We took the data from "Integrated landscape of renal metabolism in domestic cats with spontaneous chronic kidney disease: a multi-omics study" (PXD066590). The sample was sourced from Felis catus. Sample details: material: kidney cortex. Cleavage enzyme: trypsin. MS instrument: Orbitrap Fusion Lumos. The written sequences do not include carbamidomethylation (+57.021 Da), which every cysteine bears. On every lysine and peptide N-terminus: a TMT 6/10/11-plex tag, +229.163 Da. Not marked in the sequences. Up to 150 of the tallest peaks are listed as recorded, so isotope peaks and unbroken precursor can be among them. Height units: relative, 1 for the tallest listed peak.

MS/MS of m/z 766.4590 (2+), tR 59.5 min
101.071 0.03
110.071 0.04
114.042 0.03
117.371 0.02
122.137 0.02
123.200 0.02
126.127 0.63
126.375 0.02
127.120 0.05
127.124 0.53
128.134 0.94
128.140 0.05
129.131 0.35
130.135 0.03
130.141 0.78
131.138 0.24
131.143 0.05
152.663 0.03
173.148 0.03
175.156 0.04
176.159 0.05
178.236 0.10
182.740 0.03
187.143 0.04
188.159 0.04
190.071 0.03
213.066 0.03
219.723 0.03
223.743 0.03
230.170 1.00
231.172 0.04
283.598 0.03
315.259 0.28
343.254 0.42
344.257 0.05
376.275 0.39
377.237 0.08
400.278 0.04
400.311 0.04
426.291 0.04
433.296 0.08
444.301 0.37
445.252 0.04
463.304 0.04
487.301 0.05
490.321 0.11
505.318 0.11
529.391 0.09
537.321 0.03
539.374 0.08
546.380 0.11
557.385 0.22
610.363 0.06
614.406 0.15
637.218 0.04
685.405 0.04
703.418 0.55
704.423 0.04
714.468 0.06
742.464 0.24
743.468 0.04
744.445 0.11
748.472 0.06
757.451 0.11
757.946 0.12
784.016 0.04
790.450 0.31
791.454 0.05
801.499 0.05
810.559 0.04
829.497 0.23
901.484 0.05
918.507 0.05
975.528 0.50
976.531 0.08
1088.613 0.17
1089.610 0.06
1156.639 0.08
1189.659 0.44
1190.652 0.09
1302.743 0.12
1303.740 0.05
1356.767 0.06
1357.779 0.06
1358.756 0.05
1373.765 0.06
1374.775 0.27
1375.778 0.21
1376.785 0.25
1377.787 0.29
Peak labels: 376.275 = y1 +K | 505.318 = y2 +E | 703.418 = y4 +PT | 790.450 = y5 +S | 918.507 = y6 +Q | 975.528 = y7 +G | 1088.613 = y8 +I | 1189.659 = y9 +T | 343.254 = b1 +I | 444.301 = b2 +T | 557.385 = b3 +I | 614.406 = b4 +G | 742.464 = b5 +Q | 829.497 = b6 +S | 1156.639 = b9 +PTE | 685.405 = y4-H2O | 901.484 = y6-NH3 | 426.291 = b2-H2O | 539.374 = b3-H2O | 315.259 = a1 | 529.391 = a3 | 714.468 = a5 | 801.499 = a6 | 757.451 = p-H2O 2+ | 757.946 = p-NH3 2+ | 101.071 = imm. Q | 230.170 = whole tag | 126.127 = tag reporter | 127.120 = tag reporter | 127.124 = tag reporter | 128.134 = tag reporter | 128.140 = tag reporter | 129.131 = tag reporter | 130.135 = tag reporter | 130.141 = tag reporter | 131.138 = tag reporter | 131.143 = tag reporter | 231.172 = whole tag iso1 | 344.257 = b1 iso1 | 704.423 = y4 iso1 | 743.468 = b5 iso1 | 791.454 = y5 iso1 | 976.531 = y7 iso1 | 1089.610 = y8 iso1
Top hit: ITIGQSPTEK
Confidence: confident, 99%
Mods: only the fixed ones
Backbone bonds with an ion: 8 of 9
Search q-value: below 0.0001
Protein match: C-1-tetrahydrofolate synthase, cytoplasmic (MTHFD1, A0ABI8A560)
Species: Felis catus
Precursor neutral mass: 1530.903 Da
Stretches of unproven order: P7-T8